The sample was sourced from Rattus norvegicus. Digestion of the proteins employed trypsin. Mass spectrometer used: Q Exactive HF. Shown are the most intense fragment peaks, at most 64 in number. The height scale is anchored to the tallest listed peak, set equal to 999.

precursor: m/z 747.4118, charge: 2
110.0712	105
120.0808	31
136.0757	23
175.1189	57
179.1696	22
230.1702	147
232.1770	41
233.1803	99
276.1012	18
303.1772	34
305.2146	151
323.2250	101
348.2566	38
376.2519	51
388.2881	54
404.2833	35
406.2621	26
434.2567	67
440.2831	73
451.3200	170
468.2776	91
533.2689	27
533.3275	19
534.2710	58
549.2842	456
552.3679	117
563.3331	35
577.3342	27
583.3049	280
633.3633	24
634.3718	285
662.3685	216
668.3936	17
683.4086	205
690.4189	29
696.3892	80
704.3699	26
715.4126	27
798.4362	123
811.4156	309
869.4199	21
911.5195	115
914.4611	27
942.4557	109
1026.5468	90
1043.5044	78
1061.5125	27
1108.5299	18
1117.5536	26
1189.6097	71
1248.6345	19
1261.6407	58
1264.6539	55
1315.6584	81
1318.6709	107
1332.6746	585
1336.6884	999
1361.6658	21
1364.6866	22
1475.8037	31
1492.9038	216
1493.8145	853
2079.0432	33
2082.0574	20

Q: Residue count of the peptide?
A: Residue count: 7.

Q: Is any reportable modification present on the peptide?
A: Yes - a TMTpro tag on the N-terminus and a TMTpro tag on K7.

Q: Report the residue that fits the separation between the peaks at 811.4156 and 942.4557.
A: The step is 131.0401; methionine (M) has residue mass 131.0405 and matches it.

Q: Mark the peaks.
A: 451.3200 = y1 +K(tmtpro) | 552.3679 = y2 +T | 683.4086 = y3 +M | 798.4362 = y4 +D | 911.5195 = y5 +I | 1026.5468 = y6 +D | 468.2776 = b1 +(tmtpro)-Y | 583.3049 = b2 +D | 696.3892 = b3 +I | 811.4156 = b4 +D | 942.4557 = b5 +M | 1043.5044 = b6 +T | 440.2831 = a1 | 668.3936 = a3 | 914.4611 = a5 | 1493.8145 = prec | 136.0757 = imm(Y) | 305.2146 = cleaved tag

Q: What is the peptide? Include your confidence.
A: (tmtpro)-YDIDMTK(tmtpro)
Estimated confidence: very high

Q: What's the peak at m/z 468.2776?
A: Identity of m/z 468.2776: b1 - the first residue (Y), charge 1+.

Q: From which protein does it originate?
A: NADH dehydrogenase [ubiquinone] iron-sulfur protein 8, mitochondrial (Ndufs8, A0A8I6AL00), residues 172 to 178 (shared; other genes: 1).

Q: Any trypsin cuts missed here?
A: No, none.